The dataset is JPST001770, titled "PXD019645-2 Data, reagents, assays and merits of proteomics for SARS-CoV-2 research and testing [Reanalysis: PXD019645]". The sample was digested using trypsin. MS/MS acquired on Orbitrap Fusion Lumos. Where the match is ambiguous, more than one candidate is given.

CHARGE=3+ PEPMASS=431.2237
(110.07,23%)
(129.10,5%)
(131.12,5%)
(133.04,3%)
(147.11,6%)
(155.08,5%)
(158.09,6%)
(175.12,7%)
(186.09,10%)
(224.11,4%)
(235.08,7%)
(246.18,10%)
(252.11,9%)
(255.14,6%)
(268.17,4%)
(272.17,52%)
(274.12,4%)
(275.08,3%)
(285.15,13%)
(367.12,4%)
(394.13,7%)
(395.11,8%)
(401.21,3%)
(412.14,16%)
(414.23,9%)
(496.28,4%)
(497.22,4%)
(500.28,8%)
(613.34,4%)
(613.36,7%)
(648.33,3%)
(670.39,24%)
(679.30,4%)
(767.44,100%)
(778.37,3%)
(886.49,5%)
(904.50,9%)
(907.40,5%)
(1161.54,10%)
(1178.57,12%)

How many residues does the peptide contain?
Peptide length = 11 residues.

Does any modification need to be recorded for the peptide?
The answer is yes: carbamidomethylation on C2.

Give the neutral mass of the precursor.
1290.649 Da = 3 × (m/z − 1.00728).

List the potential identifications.
IC[Carbamidomethyl]NHPGLVEPR
Assignment confidence: 99%
Other possibilities: -

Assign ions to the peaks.
ion	m/z
immonium H	110.07
immonium C(cam)	133.04
PG internal	155.08
y1-NH3	158.09
y1	175.12
NH-CO internal	224.11
NH internal	252.11
y2-NH3	255.14
PGL internal	268.17
y2	272.17
b2	274.12
C[Carbamidomethyl]N internal	275.08
y3	401.21
C[Carbamidomethyl]NH internal	412.14
PGLVE internal	496.28
y4	500.28
y5	613.36
y6	670.39
b6	679.30
y7	767.44
y8-H2O	886.49
y8	904.50
y10-NH3	1161.54
y10	1178.57

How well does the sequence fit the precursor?
The m/z should be 431.2240 in theory, so the error is -0.8 ppm.

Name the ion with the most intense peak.
The peak at m/z 767.44 is y7: the last 7 residues (PGLVEPR), charge 1+.